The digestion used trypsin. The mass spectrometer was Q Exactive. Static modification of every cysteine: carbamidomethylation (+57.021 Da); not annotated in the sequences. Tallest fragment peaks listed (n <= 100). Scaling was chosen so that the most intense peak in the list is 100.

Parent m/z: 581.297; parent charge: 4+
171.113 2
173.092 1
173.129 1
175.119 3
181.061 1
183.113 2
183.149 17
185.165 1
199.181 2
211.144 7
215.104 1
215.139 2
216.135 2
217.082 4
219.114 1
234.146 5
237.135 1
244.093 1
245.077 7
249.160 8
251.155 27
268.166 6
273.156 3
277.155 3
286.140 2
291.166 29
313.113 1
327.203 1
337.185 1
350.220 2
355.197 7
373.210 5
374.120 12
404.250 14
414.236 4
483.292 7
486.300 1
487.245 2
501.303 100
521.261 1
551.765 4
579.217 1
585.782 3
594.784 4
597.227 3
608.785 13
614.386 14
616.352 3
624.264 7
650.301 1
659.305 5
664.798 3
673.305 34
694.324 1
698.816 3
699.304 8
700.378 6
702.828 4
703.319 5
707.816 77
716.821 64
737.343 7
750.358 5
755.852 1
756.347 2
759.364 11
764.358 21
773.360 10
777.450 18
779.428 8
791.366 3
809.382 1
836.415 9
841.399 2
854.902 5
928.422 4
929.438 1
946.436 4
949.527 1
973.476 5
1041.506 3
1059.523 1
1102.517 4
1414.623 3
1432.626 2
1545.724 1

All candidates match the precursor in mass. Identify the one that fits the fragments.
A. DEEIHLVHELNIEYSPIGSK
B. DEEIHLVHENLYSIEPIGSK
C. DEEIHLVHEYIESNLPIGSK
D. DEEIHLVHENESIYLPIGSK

D; DEEIHLVHENESIYLPIGSK. In terms of matched b and y ions, the counts are 14 for A, 15 for B, 16 for C and 23 for D.

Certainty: 99%
Fragment matches:
y2 +SK 234.146
y3 +G 291.166
y4 +I 404.250
y5 +P 501.303
y5^2 251.155
y6 +L 614.386
y7 +Y 777.450
b2 +DE 245.077
b3 +E 374.120
b5 +IH 624.264
b6 +L 737.343
b7 +V 836.415
b8 +H 973.476
b8^2 487.245
b9 +E 1102.517
b9^2 551.765
b10^2 +N 608.785
b11^2 +E 673.305
b12 +S 1432.626
b12^2 716.821
b13 +I 1545.724
b13^2 773.360
b14^2 +Y 854.902
y2-H2O 216.135
y3-H2O 273.156
y5-H2O 483.292
b11-NH3^2 664.798
b12-H2O 1414.623
b12-H2O^2 707.816
b13-H2O^2 764.358
a2 217.082
IG internal 171.113
LP-CO internal 183.149
LP internal 211.144
VH internal 237.135
EN internal 244.093
IY-CO internal 249.160
PIG internal 268.166
IY internal 277.155
HLV internal 350.220
PIGS internal 355.197